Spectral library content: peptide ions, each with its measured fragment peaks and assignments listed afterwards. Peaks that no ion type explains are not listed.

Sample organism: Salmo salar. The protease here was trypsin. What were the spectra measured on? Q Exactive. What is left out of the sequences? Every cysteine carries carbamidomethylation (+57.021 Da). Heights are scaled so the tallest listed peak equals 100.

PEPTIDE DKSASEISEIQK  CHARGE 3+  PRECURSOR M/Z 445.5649
189.087 <17> <internal-SE-28>; 199.071 <10> <internal-SE-18>; 217.081 <38> <internal-SE>; 226.118 <16> <b2-18>; 242.150 <22> <internal-IQ>; 257.161 <27> <y2-18>; 258.144 <38> <y2-17>; 275.172 <24> <y2>; 312.155 <9> <internal-SEI-18>; 330.165 <19> <internal-SEI>
375.150 <8> <internal-SASE>; 384.188 <8> <b4-18>; 388.255 <31> <y3>; 402.197 <11> <b4>; 471.220 <8> <b5-18>; 489.230 <12> <b5>; 499.284 <8> <y4-18>; 517.297 <16> <y4>; 600.263 <16> <b6-18>; 604.329 <100> <y5>
618.272 <35> <b6>; 717.412 <15> <y6>
Assignment confidence: 0.99

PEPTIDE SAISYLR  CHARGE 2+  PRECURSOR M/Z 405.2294
159.077 <16> <b2>; 175.119 <32> <y1>; 223.108 <10> <internal-SY-28>; 251.103 <10> <internal-SY>; 271.176 <15> <y2-17>; 277.155 <3> <internal-YL>; 288.203 <6> <y2>; 346.177 <6> <internal-ISY-18>; 364.187 <4> <internal-ISY>; 434.239 <4> <y3-17>
451.267 <17> <y3>; 520.290 <2> <y4-18>; 521.272 <4> <y4-17>; 538.299 <100> <y4>; 633.374 <5> <y5-18>; 651.383 <52> <y5>; 722.417 <4> <y6>
Assignment confidence: 0.99

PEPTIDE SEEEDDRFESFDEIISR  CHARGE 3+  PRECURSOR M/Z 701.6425
175.119 <36> <y1>; 189.087 <96> <a2>; 217.082 <67> <b2>; 245.125 <13> <y2-17>; 262.151 <22> <y2>; 346.122 <8> <b3>; 350.134 <3> <internal-SFD>; 358.209 <8> <y3-17>; 375.235 <33> <y3>; 479.175 <2> <internal-ESFD>
488.319 <41> <y4>; 520.251 <3> <internal-RFES>; 548.242 <5> <internal-DRFE>; 599.352 <12> <y5-18>; 691.343 <7> <y11-17^2>; 699.855 <28> <y11^2>; 732.389 <39> <y6>; 757.368 <58> <y12^2>; 814.881 <26> <y13^2>; 815.384 <31> <y13^2 13C>
879.407 <41> <y14^2>; 934.915 <27> <y15-18^2>; 935.415 <43> <y15-17^2>; 943.925 <74> <y15^2>; 944.425 <100> <y15^2 13C>; 966.488 <31> <y8>; 990.386 <9> <b8-18>; 1095.533 <10> <y9>; 1224.471 <7> <b10>; 1242.606 <16> <y10>
Assignment confidence: 0.99